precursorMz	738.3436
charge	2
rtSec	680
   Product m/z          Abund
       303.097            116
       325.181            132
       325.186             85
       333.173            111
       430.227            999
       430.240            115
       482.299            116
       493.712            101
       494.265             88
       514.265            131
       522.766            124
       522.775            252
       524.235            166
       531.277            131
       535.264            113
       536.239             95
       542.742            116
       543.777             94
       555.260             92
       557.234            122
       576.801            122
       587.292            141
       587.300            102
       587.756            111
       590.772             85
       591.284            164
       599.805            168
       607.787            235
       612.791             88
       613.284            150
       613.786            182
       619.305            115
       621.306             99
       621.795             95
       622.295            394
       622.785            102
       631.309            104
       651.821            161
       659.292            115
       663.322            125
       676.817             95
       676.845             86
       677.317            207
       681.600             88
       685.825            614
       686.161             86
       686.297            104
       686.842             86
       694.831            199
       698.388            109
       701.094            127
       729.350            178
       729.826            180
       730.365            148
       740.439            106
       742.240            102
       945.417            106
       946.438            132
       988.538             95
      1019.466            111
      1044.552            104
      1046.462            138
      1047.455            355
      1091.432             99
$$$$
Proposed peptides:
* [+42.0106]-MEEGGRDKTPVQS - high, 99%
Chemical formula: C59H98N18O24S
Monoisotopic mass: 1474.6722 Da
Bonds covered: 9 of 12
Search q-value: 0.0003
Organism: Mus musculus
Observed mass: 1474.673 Da
Stretches of unproven order: G5-K8
Fragment ions: 430.227: y4 | 685.825: b12++ | 522.775: y10++ | 677.317: b12-NH3++ | 613.786: b11-NH3++ 13C | 729.826: precursor-NH3++ | 729.350: precursor-H2O++ | 651.821: y12++ | 613.284: b11-NH3++ | 1046.462: b9 | 514.265: y10-NH3++ | 531.277: y5 | 303.097: b2 | 333.173: y3 | 945.417: b8 | 1044.552: y10 | 587.300: y11++ | 621.795: b11++ | 676.817: b12-H2O++ | 494.265: y9++ | 612.791: b11-H2O++ | 325.186: int. PVQ

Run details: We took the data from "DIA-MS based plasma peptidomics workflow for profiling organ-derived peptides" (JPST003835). The origin of the sample is Mus musculus. Experimental condition: material: kidney; extract: endogenous peptide extract. Digestion: none; peptides measured without protease treatment. Data acquired on timsTOF HT.